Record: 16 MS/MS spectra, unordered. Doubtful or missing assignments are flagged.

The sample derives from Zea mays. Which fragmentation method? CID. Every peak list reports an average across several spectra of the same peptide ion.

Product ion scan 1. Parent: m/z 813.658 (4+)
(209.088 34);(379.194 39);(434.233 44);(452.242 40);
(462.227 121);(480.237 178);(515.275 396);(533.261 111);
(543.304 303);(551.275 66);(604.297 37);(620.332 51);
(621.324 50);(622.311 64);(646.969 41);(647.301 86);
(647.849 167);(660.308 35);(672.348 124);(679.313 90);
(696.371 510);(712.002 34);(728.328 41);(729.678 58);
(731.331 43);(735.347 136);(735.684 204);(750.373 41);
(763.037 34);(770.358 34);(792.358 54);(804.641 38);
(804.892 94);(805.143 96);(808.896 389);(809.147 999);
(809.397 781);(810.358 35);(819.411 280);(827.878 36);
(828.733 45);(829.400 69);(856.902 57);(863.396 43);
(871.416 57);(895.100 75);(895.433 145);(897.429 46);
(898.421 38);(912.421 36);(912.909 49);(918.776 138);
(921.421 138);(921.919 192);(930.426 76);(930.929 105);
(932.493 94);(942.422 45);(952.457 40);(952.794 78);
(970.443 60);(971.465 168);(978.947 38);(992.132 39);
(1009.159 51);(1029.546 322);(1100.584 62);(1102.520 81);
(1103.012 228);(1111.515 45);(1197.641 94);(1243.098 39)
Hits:
  QPIGTAAQ[+0.9840]GAADDKDYKEPPPAPLFEPGELK	45%
  Q[+0.9840]PIGTAAQGAADDKDYKEPPPAPLFEPGELK	40%
These differ only in where the modification sits.
Peak identities under the best match:
  543.304 y5
  672.348 y6 +E
  819.411 y7 +F
  932.493 y8 +L
  1029.546 y9 +P
  515.275 y9(2+)
  1100.584 y10 +A
  1197.641 y11 +P
  647.849 y12(2+) +P
  696.371 y13(2+) +P
  828.733 y23(3+)
  895.433 y25(3+) +AQ[+0.9840]
  952.794 y27(3+) +TA
  930.929 b18(2+)
  209.088 b2-NH3
  379.194 b4-NH3
  480.237 b5-NH3
  551.275 b6-NH3
  621.324 b7-H2O
  622.311 b7-NH3
  750.373 b8-H2O
  921.919 b18-H2O(2+)
  970.443 b19-H2O(2+)
  1103.012 b22-H2O(2+)
  809.147 precursor-H2O(4+)
  809.397 precursor-NH3(4+)
  452.242 internal KEPP

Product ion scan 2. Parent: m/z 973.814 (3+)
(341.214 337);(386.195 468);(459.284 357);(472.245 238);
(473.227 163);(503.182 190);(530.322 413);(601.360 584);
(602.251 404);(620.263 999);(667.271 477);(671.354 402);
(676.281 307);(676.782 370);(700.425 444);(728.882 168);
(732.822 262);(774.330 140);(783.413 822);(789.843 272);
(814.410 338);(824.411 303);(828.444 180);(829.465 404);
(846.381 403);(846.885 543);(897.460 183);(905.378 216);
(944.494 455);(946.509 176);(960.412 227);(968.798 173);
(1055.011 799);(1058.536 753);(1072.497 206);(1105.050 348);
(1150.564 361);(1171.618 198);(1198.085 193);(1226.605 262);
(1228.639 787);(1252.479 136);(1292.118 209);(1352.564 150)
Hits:
  SGAAVSM[+15.9949]PGMMDTVLNLGLNDEVAAGLAAK	99%
Peak identities:
  459.284 y5
  530.322 y6 +A
  601.360 y7 +A
  700.425 y8 +V
  829.465 y9 +E
  944.494 y10 +D
  1058.536 y11 +N
  1171.618 y12 +L
  1228.639 y13 +G
  671.354 y14(2+) +L
  1150.564 y23(2+)
  386.195 b5
  473.227 b6 +S
  620.263 b7 +M[+15.9949]
  774.330 b9 +PG
  905.378 b10 +M
  1252.479 b13 +MDT
  602.251 b7-H2O
  341.214 internal LNL

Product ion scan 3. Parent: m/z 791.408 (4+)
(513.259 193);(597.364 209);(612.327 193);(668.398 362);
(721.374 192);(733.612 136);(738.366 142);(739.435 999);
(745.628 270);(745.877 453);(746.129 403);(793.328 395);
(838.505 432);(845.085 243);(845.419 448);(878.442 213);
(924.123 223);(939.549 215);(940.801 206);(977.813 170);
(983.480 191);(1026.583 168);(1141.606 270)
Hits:
  TIQSTVGPDEHVIC[+57.0215]ALSGGVDSTVAATLVHK	90%
Peak identities:
  597.364 y5
  668.398 y6 +A
  739.435 y7 +A
  838.505 y8 +V
  939.549 y9 +T
  1026.583 y10 +S
  1141.606 y11 +D
  721.374 y15(2+)
  845.085 y25(3+)
  940.801 y28(3+) +STV
  983.480 y29(3+) +Q
  513.259 b5-H2O
  612.327 b6-H2O
  845.419 y25(3+) isotope

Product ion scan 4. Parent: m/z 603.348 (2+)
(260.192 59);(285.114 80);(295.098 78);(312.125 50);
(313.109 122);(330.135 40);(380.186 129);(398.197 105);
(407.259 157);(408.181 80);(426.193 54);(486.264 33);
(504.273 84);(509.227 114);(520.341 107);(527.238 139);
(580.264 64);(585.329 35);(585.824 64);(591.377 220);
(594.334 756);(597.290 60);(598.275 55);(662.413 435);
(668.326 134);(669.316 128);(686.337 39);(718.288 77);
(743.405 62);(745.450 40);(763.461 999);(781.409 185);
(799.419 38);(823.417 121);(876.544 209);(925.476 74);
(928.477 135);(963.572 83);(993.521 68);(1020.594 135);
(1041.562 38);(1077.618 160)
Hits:
  QGGSITAALFLK	99%
Peak identities:
  260.192 y2 +LK
  407.259 y3 +F
  520.341 y4 +L
  591.377 y5 +A
  662.413 y6 +A
  763.461 y7 +T
  876.544 y8 +I
  963.572 y9 +S
  1020.594 y10 +G
  1077.618 y11 +G
  330.135 b4
  686.337 b8
  799.419 b9 +L
  745.450 y7-H2O
  312.125 b4-H2O
  313.109 b4-NH3
  426.193 b5-NH3
  527.238 b6-NH3
  597.290 b7-H2O
  598.275 b7-NH3
  668.326 b8-H2O
  669.316 b8-NH3
  781.409 b9-H2O
  928.477 b10-H2O
  1041.562 b11-H2O
  594.334 precursor-H2O(2+)

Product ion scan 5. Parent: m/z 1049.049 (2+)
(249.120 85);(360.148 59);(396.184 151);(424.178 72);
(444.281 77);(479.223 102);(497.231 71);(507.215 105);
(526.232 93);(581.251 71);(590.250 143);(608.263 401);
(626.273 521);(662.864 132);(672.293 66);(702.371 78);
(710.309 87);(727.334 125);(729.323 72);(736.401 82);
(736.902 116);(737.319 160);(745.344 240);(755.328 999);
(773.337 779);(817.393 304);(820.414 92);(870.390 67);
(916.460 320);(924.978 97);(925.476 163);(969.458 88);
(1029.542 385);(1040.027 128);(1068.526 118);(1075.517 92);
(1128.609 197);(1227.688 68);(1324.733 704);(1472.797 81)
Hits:
  TFFETFPVVLVDEEGIVR	99%
Peak identities:
  702.371 y6
  817.393 y7 +D
  916.460 y8 +V
  1029.542 y9 +L
  1128.609 y10 +V
  1324.733 y12 +PV
  662.864 y12(2+)
  736.401 y13(2+) +F
  924.978 y16(2+) +FET
  249.120 b2 +TF
  396.184 b3 +F
  626.273 b5 +ET
  773.337 b6 +F
  870.390 b7 +P
  969.458 b8 +V
  1068.526 b9 +V
  507.215 b4-H2O
  608.263 b5-H2O
  755.328 b6-H2O
  745.344 a6
  1040.027 precursor-H2O(2+)
  424.178 internal FFE
  736.902 y13(2+) isotope
  925.476 y16(2+) isotope

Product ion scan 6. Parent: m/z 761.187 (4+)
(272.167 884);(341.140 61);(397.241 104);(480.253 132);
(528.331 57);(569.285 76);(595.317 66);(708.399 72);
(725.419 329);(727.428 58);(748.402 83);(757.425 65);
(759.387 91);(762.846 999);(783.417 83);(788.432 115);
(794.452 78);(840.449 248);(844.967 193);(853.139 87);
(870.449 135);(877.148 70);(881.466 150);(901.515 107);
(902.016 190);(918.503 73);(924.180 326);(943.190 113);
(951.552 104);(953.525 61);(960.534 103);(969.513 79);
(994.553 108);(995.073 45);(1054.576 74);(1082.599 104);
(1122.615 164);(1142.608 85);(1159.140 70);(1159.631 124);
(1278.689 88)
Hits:
  TLSIIHTDLKPENILLVSTIDPLKDPR	99%
Peak identities:
  272.167 y2 +PR
  725.419 y6
  840.449 y7 +D
  953.525 y8 +I
  1054.576 y9 +T
  960.534 y17(2+)
  943.190 y25(3+)
  528.331 b5
  881.466 b8 +HTD
  994.553 b9 +L
  788.432 b14(2+)
  844.967 b15(2+) +L
  901.515 b16(2+) +L
  1159.140 b21(2+)
  924.180 b25(3+)
  708.399 y6-NH3
  397.241 b4-H2O
  341.140 internal PEN
  902.016 b16(2+) isotope
  1159.631 b21(2+) isotope

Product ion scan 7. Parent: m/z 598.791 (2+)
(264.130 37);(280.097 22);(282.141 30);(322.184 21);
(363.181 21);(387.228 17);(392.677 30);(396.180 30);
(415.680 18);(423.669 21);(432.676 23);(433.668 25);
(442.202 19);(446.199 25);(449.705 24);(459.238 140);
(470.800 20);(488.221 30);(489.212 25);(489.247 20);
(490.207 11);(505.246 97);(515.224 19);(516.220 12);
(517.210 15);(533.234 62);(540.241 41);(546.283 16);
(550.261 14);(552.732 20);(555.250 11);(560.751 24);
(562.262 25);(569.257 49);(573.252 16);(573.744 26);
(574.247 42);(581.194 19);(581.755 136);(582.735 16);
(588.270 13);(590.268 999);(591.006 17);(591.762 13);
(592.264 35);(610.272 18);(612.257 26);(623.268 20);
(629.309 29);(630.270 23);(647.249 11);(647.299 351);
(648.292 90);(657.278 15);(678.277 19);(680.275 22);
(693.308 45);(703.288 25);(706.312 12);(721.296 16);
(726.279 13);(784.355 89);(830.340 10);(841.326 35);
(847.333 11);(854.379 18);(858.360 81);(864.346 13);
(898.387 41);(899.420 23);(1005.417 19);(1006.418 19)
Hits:
  QK[+42.0106]NHGMHFR	50%
  [+42.0106]-QKNHGMHFR	45%
These differ only in where the modification sits.
Peak identities under the best match:
  322.184 y2 +FR
  459.238 y3 +H
  590.268 y4 +M
  647.299 y5 +G
  784.355 y6 +H
  392.677 y6(2+)
  898.387 y7 +N
  449.705 y7(2+)
  550.261 b4
  442.202 y3-NH3
  573.252 y4-NH3
  630.270 y5-NH3
  282.141 b2-NH3
  396.180 b3-NH3
  533.234 b4-NH3
  721.296 b6-NH3
  858.360 b7-NH3
  1005.417 b8-NH3
  648.292 y5 isotope
  1006.418 b8-NH3 isotope

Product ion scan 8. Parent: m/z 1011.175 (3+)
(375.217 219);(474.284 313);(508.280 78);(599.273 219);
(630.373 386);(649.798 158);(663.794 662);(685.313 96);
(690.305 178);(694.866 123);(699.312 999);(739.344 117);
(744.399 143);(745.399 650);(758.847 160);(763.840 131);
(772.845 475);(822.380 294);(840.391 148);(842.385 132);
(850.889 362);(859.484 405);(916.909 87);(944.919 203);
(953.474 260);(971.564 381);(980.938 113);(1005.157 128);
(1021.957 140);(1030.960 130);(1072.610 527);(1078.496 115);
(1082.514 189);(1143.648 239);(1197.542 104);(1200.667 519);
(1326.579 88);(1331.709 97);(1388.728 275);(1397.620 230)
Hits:
  SAVLHAC[+57.0215]TIEDEAFVGMGATLLDGVVVEK	99%
Peak identities:
  375.217 y3 +VEK
  474.284 y4 +V
  630.373 y6 +GV
  745.399 y7 +D
  971.564 y9 +LL
  1072.610 y10 +T
  1143.648 y11 +A
  1200.667 y12 +G
  1331.709 y13 +M
  1388.728 y14 +G
  694.866 y14(2+)
  744.399 y15(2+) +V
  508.280 b5
  739.344 b7 +AC[+57.0215]
  840.391 b8 +T
  953.474 b9 +I
  1082.514 b10 +E
  1197.542 b11 +D
  599.273 b11(2+)
  1326.579 b12 +E
  663.794 b12(2+)
  1397.620 b13 +A
  699.312 b13(2+)
  772.845 b14(2+) +F
  822.380 b15(2+) +V
  850.889 b16(2+) +G
  944.919 b18(2+) +MG
  1030.960 b20(2+) +AT
  690.305 b13-H2O(2+)
  763.840 b14-H2O(2+)
  1021.957 b20-H2O(2+)
  1078.496 b21-H2O(2+)
  1005.157 precursor-H2O(3+)

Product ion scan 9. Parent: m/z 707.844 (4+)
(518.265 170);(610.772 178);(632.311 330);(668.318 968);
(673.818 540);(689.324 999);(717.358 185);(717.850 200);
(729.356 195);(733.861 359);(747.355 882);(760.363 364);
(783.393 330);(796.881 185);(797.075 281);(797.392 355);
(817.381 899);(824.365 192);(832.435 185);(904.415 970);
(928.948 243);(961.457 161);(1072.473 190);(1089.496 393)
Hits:
  TGPYGQIFRPDNFVFGQSGAGNNWAK	90%
Peak identities:
  518.265 y4
  632.311 y5 +N
  689.324 y6 +G
  760.363 y7 +A
  817.381 y8 +G
  904.415 y9 +S
  1089.496 y11 +GQ
  668.318 y13(2+) +VF
  717.358 b7
  673.818 b12(2+)
  747.355 b13(2+) +F
  796.881 b14(2+) +V
  1072.473 y11-NH3
  797.392 b14(2+) isotope

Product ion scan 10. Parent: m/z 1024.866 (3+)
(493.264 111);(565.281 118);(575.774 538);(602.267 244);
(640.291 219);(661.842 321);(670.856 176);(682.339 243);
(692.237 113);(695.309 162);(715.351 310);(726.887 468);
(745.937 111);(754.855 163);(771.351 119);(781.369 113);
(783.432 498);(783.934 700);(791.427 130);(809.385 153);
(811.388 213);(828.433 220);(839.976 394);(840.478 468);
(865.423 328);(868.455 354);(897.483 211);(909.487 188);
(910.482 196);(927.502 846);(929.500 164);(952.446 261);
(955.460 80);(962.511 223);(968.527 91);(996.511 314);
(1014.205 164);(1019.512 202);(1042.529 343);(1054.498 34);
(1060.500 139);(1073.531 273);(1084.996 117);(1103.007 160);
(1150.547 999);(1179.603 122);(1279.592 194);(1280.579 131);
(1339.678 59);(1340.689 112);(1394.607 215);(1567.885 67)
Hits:
  TSIGNEILVDPSLLLLDEPTSGLDSTSASK	90%
Peak identities:
  493.264 y5
  695.309 y7 +DS
  865.423 y9 +GL
  952.446 y10 +S
  1150.547 y12 +PT
  575.774 y12(2+)
  1279.592 y13 +E
  640.291 y13(2+)
  1394.607 y14 +D
  1073.531 y21(2+)
  1179.603 y23(2+) +LV
  602.267 b6
  715.351 b7 +I
  828.433 b8 +L
  927.502 b9 +V
  1042.529 b10 +D
  1339.678 b13 +PSL
  909.487 b9-H2O
  910.482 b9-NH3
  1280.579 y13 isotope

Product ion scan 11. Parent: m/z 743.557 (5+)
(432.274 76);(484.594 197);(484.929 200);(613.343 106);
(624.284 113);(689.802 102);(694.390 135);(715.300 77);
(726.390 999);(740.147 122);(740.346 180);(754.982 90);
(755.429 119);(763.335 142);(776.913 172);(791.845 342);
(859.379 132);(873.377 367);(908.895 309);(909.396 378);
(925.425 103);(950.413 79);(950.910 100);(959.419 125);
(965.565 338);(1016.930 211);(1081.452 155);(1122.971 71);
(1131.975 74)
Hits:
  RPEEIGAGDQGHMFGYATDETPELM[+15.9949]PLSHVLATK	90%
Peak identities:
  432.274 y4
  755.429 y7 +SHV
  965.565 y9 +PL
  613.343 y11(2+) +LM[+15.9949]
  726.390 y13(2+) +PE
  484.594 y13(3+)
  776.913 y14(2+) +T
  925.425 b9
  624.284 b12(2+) +QGH
  689.802 b13(2+) +M
  763.335 b14(2+) +F
  791.845 b15(2+) +G
  873.377 b16(2+) +Y
  908.895 b17(2+) +A
  959.419 b18(2+) +T
  1016.930 b19(2+) +D
  1081.452 b20(2+) +E
  1131.975 b21(2+) +T
  754.982 b21(3+)
  694.390 y13-CH4SO(2+)
  950.413 b18-H2O(2+)
  950.910 b18-NH3(2+)
  1122.971 b21-H2O(2+)
  740.147 precursor-NH3(5+)
  484.929 y13(3+) isotope
  740.346 precursor-NH3(5+) isotope
  909.396 b17(2+) isotope

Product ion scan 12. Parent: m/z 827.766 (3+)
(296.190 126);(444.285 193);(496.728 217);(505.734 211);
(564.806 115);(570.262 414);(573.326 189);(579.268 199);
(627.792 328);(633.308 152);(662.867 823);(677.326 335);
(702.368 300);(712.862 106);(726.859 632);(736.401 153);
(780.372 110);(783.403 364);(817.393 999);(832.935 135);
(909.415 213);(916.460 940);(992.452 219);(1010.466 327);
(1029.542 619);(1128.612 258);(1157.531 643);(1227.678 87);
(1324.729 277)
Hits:
  RMPTFFETFPVVLVDEEGIVR	99%
Peak identities:
  444.285 y4
  573.326 y5 +E
  702.368 y6 +E
  817.393 y7 +D
  916.460 y8 +V
  1029.542 y9 +L
  1128.612 y10 +V
  564.806 y10(2+)
  1227.678 y11 +V
  1324.729 y12 +P
  662.867 y12(2+)
  736.401 y13(2+) +F
  633.308 b5
  780.372 b6 +F
  909.415 b7 +E
  1010.466 b8 +T
  505.734 b8(2+)
  1157.531 b9 +F
  579.268 b9(2+)
  627.792 b10(2+) +P
  677.326 b11(2+) +V
  726.859 b12(2+) +V
  783.403 b13(2+) +L
  832.935 b14(2+) +V
  992.452 b8-H2O
  496.728 b8-H2O(2+)
  570.262 b9-H2O(2+)
  296.190 internal PVV

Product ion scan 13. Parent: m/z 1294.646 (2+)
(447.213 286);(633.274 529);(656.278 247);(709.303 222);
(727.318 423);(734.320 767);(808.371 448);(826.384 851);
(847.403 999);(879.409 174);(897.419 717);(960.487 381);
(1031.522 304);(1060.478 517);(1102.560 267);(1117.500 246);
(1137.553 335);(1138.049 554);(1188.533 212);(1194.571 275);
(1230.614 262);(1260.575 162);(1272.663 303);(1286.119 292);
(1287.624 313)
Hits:
  SINPDEAVAYGAAVQAAILTGEGNEK	99%
Peak identities:
  447.213 y4
  633.274 y6 +GE
  734.320 y7 +T
  847.403 y8 +L
  960.487 y9 +I
  1031.522 y10 +A
  1102.560 y11 +A
  1230.614 y12 +Q
  1137.553 y23(2+)
  1194.571 y24(2+) +N
  656.278 b6
  727.318 b7 +A
  826.384 b8 +V
  897.419 b9 +A
  1060.478 b10 +Y
  1117.500 b11 +G
  1188.533 b12 +A
  709.303 b7-H2O
  808.371 b8-H2O
  879.409 b9-H2O
  1286.119 precursor-NH3(2+)
  1138.049 y23(2+) isotope

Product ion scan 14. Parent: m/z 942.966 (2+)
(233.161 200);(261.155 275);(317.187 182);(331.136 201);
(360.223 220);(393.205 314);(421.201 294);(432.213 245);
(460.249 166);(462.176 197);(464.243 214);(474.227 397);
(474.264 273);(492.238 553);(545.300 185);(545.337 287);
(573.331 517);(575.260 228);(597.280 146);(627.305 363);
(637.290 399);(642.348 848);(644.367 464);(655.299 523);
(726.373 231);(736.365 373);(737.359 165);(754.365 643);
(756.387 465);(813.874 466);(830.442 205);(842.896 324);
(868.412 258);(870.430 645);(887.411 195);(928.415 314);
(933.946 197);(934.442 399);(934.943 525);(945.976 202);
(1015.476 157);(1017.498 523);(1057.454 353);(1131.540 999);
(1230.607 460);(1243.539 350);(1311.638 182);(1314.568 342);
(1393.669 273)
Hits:
  SLGYAYVNFNNPLDAAR	99%
Peak identities:
  317.187 y3 +AAR
  432.213 y4 +D
  545.300 y5 +L
  642.348 y6 +P
  756.387 y7 +N
  870.430 y8 +N
  1017.498 y9 +F
  1131.540 y10 +N
  1230.607 y11 +V
  1393.669 y12 +Y
  842.896 y15(2+) +GYA
  421.201 b4
  492.238 b5 +A
  655.299 b6 +Y
  754.365 b7 +V
  868.412 b8 +N
  1015.476 b9 +F
  474.227 b5-H2O
  637.290 b6-H2O
  736.365 b7-H2O
  393.205 a4
  464.243 a5
  627.305 a6
  726.373 a7
  933.946 precursor-H2O(2+)
  934.442 precursor-NH3(2+)
  737.359 b7-H2O isotope
  934.943 precursor-NH3(2+) isotope

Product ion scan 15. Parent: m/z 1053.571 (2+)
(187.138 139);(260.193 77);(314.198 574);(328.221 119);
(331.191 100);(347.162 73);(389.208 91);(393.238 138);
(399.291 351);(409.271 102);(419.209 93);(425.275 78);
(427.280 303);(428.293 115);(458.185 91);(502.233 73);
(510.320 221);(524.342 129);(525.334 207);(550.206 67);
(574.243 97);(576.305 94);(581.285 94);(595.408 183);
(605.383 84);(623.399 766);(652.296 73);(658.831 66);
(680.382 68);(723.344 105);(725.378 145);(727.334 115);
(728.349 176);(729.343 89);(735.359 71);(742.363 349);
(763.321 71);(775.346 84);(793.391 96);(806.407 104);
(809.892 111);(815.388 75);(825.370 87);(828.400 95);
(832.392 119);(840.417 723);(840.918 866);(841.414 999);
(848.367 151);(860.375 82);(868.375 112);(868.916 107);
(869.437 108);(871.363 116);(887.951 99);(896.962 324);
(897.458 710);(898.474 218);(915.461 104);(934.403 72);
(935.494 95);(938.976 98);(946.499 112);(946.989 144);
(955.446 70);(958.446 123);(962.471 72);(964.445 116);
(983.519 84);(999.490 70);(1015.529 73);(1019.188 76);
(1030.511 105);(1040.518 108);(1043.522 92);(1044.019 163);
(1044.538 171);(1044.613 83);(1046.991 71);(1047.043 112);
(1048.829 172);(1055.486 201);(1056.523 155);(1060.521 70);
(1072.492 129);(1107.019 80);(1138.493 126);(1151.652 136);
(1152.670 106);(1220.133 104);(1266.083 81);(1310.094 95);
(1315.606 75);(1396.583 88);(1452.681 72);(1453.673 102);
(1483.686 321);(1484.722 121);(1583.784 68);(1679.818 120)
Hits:
  TLVLPVPAFNVIN[+0.9840]GGSHAGNK	75%
  TLVLPVPAFN[+0.9840]VINGGSHAGNK	15%
These differ only in where the modification sits.
Peak identities under the best match:
  389.208 y4
  727.334 y8
  955.446 y10 +IN[+0.9840]
  1315.606 y13 +FNV
  1483.686 y15 +PA
  742.363 y15(2+)
  1679.818 y17 +PV
  840.417 y17(2+)
  896.962 y18(2+) +L
  946.499 y19(2+) +V
  314.198 b3 +TLV
  427.280 b4 +L
  524.342 b5 +P
  623.399 b6 +V
  1151.652 b11
  652.296 y7-H2O
  825.370 y9-NH3
  887.951 y18-H2O(2+)
  409.271 b4-H2O
  605.383 b6-H2O
  187.138 a2
  399.291 a4
  595.408 a6
  1044.538 precursor-H2O(2+)
  840.918 y17(2+) isotope
  841.414 y17(2+) 2nd isotope
  946.989 y19(2+) isotope
  1152.670 b11 isotope

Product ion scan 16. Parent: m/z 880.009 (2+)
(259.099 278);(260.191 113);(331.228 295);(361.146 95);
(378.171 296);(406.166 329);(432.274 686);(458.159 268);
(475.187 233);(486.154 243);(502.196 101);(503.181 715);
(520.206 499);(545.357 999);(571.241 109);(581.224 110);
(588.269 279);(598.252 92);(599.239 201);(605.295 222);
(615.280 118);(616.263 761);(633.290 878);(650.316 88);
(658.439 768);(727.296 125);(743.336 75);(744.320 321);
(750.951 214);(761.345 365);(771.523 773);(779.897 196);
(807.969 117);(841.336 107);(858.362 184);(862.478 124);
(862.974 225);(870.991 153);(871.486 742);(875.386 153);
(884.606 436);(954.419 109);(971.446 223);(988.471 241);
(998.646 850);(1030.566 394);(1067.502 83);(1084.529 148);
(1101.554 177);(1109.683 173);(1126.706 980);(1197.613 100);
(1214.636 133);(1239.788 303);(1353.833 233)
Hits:
  SGNFNLQNLLILTAIK	99%
Peak identities:
  260.191 y2 +IK
  331.228 y3 +A
  432.274 y4 +T
  545.357 y5 +L
  658.439 y6 +I
  771.523 y7 +L
  884.606 y8 +L
  998.646 y9 +N
  1126.706 y10 +Q
  1239.788 y11 +L
  1353.833 y12 +N
  750.951 y13(2+) +F
  807.969 y14(2+) +N
  259.099 b3 +SGN
  406.166 b4 +F
  520.206 b5 +N
  633.290 b6 +L
  761.345 b7 +Q
  875.386 b8 +N
  988.471 b9 +L
  1101.554 b10 +L
  1214.636 b11 +I
  1109.683 y10-NH3
  502.196 b5-H2O
  503.181 b5-NH3
  615.280 b6-H2O
  616.263 b6-NH3
  743.336 b7-H2O
  744.320 b7-NH3
  858.362 b8-NH3
  971.446 b9-NH3
  1084.529 b10-NH3
  1197.613 b11-NH3
  378.171 a4
  605.295 a6
  870.991 precursor-H2O(2+)
  871.486 precursor-NH3(2+)